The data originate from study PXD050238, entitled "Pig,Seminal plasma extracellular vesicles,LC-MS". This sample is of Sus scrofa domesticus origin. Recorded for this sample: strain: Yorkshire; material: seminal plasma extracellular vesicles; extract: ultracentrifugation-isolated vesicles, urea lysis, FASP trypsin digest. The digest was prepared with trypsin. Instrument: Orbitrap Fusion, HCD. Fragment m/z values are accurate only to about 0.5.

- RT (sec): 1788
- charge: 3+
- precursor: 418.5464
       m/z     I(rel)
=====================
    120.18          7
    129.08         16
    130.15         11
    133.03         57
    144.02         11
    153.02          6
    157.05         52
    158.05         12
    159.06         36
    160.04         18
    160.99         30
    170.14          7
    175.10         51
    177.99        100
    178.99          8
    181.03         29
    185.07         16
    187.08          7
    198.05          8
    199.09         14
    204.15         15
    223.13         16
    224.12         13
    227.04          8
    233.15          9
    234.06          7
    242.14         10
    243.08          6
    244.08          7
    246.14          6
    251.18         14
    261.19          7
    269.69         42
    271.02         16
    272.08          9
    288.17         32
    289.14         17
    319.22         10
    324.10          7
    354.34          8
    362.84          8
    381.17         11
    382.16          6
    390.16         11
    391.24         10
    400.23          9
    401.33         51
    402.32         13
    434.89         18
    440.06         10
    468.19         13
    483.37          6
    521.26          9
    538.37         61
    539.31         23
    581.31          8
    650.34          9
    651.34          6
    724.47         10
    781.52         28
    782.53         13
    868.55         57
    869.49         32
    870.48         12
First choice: C(+57.02)QPSGWHILR, confident, 99%
Elemental formula: C55H84N18O14S
Monoisotopic mass: 1252.6135 Da
Precursor mass error: +3.1 ppm
Matched intensity: 50%
Backbone bonds with an ion: 8 of 9
Order not shown by the fragments: C1-Q2
Marked peaks:
175.10 y1+
288.17 y2+
401.33 y3+
538.37 y4+
269.69 y4++
724.47 y5+
362.84 y5++
781.52 y6+
868.55 y7+
434.89 y7++
483.37 y8++
157.05 y1-H2O+
133.03 a1+
159.06 Imm-W
402.32 y3+ isotope
539.31 y4+ isotope
782.53 y6+ isotope
869.49 y7+ isotope